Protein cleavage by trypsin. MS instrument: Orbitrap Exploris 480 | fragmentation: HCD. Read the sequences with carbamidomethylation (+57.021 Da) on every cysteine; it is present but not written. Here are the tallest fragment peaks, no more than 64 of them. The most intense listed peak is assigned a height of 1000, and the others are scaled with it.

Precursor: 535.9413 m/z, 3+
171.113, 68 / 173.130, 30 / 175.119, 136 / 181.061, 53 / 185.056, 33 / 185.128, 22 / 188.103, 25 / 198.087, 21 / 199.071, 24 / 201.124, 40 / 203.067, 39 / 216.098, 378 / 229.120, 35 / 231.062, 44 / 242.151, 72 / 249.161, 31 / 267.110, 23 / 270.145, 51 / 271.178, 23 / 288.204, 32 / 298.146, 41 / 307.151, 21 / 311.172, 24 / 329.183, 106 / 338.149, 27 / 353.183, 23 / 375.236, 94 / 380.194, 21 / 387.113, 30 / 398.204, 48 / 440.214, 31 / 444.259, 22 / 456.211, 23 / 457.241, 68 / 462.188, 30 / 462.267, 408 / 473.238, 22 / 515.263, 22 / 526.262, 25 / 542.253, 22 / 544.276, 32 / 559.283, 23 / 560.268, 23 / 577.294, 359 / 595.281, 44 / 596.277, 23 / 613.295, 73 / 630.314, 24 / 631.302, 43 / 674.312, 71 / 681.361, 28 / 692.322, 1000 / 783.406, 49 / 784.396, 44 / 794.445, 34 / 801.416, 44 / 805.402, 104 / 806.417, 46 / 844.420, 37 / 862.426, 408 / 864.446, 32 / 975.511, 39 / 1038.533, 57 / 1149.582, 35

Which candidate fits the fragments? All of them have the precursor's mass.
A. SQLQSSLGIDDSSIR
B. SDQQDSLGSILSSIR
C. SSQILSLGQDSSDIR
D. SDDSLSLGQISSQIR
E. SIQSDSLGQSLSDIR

SQLQSSLGIDDSSIR, listed as A.

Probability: 99%
Ion assignments:
* 171.11 = int LG
* 173.13 = int SL-CO
* 175.12 = y1
* 185.06 = int DS-H2O
* 188.10 = a2
* 198.09 = b2-H2O
* 199.07 = b2-NH3
* 201.12 = int SL
* 203.07 = int DS
* 216.10 = b2
* 229.12 = int ID
* 231.06 = int DD
* 242.15 = int QL
* 271.18 = y2-NH3
* 288.20 = y2
* 311.17 = b3-H2O
* 329.18 = b3
* 338.15 = y6-NH3++
* 375.24 = y3
* 440.21 = b4-NH3
* 444.26 = y4-H2O
* 457.24 = b4
* 462.27 = y4
* 526.26 = b5-H2O
* 544.28 = b5
* 559.28 = y5-H2O
* 560.27 = y5-NH3
* 577.29 = y5
* 613.30 = b6-H2O
* 630.31 = y12-H2O++
* 631.30 = b6
* 674.31 = y6-H2O
* 692.32 = y6
* 783.41 = b8-H2O
* 801.42 = b8
* 805.40 = y7
* 844.42 = y8-H2O
* 862.43 = y8
* 975.51 = y9
* 1149.58 = y11